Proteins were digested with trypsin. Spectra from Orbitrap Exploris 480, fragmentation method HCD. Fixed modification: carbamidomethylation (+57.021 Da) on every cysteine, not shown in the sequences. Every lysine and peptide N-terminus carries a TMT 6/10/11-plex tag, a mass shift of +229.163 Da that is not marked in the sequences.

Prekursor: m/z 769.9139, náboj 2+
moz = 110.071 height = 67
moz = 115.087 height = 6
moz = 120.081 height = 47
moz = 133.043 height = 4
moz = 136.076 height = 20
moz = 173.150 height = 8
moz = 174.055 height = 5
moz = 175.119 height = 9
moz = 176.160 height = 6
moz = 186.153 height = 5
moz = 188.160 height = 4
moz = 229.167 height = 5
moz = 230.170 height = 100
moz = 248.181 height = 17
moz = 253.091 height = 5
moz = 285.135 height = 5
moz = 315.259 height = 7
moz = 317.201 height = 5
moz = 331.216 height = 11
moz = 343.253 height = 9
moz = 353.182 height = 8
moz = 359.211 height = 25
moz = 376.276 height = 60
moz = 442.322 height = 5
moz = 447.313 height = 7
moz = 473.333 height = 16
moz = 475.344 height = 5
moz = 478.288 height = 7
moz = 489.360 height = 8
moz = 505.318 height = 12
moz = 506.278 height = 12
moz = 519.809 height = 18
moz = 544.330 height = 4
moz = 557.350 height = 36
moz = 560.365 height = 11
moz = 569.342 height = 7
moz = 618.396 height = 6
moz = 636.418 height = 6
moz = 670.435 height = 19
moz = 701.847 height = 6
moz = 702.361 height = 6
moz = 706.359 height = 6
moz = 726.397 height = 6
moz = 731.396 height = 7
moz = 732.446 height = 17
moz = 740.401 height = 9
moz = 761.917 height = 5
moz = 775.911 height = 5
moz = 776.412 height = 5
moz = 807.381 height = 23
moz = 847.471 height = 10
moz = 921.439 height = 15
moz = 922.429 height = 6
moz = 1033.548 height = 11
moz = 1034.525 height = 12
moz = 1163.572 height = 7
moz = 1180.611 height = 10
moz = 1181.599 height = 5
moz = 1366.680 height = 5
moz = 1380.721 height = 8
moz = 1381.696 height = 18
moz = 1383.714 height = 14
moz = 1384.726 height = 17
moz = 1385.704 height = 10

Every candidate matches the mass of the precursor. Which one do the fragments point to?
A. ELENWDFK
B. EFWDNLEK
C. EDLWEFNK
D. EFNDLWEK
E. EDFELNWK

Best fit: B

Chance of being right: 0.99
Fragment assignments:
376.276: y1
505.318: y2
618.396: y3
732.446: y4
847.471: y5
1033.548: y6
1180.611: y7
359.211: b1
506.278: b2
807.381: b4
921.439: b5
1034.525: b6
1163.572: b7
331.216: a1
478.288: a2
120.081: imm(F)
230.170: intact tag